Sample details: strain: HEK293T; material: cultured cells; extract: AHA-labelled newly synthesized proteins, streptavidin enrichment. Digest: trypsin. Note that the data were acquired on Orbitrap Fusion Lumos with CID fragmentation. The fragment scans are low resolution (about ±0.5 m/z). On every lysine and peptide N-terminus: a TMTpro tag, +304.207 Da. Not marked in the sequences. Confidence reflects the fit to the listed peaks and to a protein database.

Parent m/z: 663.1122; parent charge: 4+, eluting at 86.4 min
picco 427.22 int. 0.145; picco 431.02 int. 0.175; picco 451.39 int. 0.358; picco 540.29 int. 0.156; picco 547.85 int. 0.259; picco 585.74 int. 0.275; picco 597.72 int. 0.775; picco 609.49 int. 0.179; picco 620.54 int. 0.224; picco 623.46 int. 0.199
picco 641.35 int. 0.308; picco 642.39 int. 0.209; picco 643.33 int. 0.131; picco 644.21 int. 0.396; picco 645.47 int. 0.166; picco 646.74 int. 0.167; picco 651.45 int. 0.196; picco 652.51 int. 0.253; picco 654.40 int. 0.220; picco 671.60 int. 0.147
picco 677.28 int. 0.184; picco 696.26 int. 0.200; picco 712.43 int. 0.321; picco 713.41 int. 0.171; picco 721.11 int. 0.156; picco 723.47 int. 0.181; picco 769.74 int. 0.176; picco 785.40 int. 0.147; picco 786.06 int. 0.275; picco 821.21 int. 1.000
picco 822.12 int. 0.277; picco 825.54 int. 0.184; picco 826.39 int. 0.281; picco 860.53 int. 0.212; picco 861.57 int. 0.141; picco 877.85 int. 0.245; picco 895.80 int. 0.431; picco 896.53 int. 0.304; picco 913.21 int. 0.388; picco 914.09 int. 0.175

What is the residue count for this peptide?
Residues: 22.

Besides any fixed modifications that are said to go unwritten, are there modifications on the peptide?
No, none.

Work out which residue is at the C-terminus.
Arginine, written R.

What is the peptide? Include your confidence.
1) LSFAHPPSAEVEAIALATLHDR [99%]

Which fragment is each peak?
b13++: 821.21
y17+++: 597.72
y17++: 895.80
b15++: 913.21
y6: 712.43
y5: 641.35
y8: 896.53
b3: 652.51
b14++: 877.85
b5: 860.53
y7: 825.54
b4: 723.47
y6 iso1: 713.41
b11++: 721.11
y4: 540.29
b12++: 785.40
b10++: 671.60
y3: 427.22
b5 iso1: 861.57

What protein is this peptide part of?
Phosphoribosylformylglycinamidine synthase (PFAS, O15067), residues 127 to 148.

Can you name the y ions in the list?
y3, y4, y5, y6, y7, y8 and y17.

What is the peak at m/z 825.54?
m/z 825.54 is assigned as y7, that is, the last 7 residues (LATLHDR), charge 1+.

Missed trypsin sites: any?
No missed cleavages.